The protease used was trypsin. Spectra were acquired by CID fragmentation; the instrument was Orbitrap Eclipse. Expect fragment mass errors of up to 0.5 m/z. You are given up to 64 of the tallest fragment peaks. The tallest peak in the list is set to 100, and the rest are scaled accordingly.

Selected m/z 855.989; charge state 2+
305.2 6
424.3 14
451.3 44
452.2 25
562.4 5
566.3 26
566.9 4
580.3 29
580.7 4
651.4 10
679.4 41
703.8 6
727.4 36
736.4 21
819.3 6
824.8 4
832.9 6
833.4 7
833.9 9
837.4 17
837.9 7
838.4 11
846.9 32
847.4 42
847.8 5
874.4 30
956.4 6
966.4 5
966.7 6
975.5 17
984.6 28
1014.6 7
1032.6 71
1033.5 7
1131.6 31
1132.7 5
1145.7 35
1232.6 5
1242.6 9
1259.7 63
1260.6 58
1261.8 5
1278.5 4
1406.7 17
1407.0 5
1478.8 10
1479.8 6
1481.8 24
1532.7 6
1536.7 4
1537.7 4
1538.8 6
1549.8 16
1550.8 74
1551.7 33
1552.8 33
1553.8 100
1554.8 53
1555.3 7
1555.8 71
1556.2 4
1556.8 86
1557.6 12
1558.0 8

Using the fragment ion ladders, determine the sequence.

The precursor appears at m/z 855.989 with charge 2+; its neutral mass is 1709.963 Da.

y series (read from the C-terminus; start 19.018, water plus a proton):
y1 451.3: +432.3 = K(+304.21)
y2 580.3: +129.0 = E
y3 727.4: +147.1 = F
y4 874.4: +147.0 = F
y5 975.5: +101.1 = T
y6 1032.6: +57.1 = G
y7 1145.7: +113.1 = L/I
y8 1259.7: +114.0 = N
Step from the final y ion to the whole peptide (MH+): 451.3 = F with the terminal +304.21

b ions: N-terminus first, starting mass one proton (1.007):
b1 452.2: +451.2 = F with the terminal +304.21
b2 566.3: +114.1 = N
b3 679.4: +113.1 = L/I
b4 736.4: +57.0 = G
b5 837.4: +101.0 = T
b6 984.6: +147.2 = F
b7 1131.6: +147.0 = F
Difference between MH+ less water and the last b ion: 561.4 = a gap, perhaps E + K(+304.21)

Match = [TMTpro]-FNLGTFFEK[TMTpro], mass (calc.) = 1709.964 Da. Caveat: nothing in these steps tells L from I.

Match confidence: 0.99
What each peak is: y1 451.3, y2 580.3, y3 727.4, y4 874.4, y5 975.5, y6 1032.6, y7 1145.7, y8 1259.7, b1 452.2, b2 566.3, b3 679.4, b4 736.4, b5 837.4, b6 984.6, b7 1131.6, y2-H2O 562.4, y6-H2O 1014.6, b5-H2O 819.3, b6-H2O 966.4, a1 424.3, a3 651.4, a8 1232.6, b8-H2O or y8-NH3 1242.6, prec-H2O++ 847.4, y6 M+1 1033.5, b7 M+1 1132.7